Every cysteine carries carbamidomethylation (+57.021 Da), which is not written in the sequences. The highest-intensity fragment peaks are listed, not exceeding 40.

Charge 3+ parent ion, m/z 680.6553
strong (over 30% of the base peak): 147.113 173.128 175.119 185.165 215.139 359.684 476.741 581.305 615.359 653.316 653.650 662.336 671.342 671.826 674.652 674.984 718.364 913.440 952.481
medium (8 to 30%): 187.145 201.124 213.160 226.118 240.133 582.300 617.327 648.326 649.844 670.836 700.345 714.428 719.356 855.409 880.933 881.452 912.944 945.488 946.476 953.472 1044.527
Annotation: y1 = 175.119 | y5 = 581.305 | y6 = 718.364 | y6++ = 359.684 | y7 = 855.409 | y8 = 952.481 | y8++ = 476.741 | y12++ = 700.345 | precursor-H2O+++ = 674.652 | precursor-NH3+++ = 674.984
Proposed sequence: QM[Oxidation]LDHFQATPHHGVYSR, 90%
Modified residues: oxidation on M2; Molecular formula: C89H130N28O26S; Calculated monoisotopic mass: 2038.9432 Da; Matched intensity: 32%; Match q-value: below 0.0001; Organism: Homo sapiens; Precursor neutral mass: 2038.944 Da; Residues whose order the peaks leave open: Q1-H5, F6-T9, G13-S16

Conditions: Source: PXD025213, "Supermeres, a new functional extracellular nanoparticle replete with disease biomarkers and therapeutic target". Material from Homo sapiens was analysed. The proteins were cleaved with trypsin. MS instrument: Q Exactive Plus | fragmentation: HCD.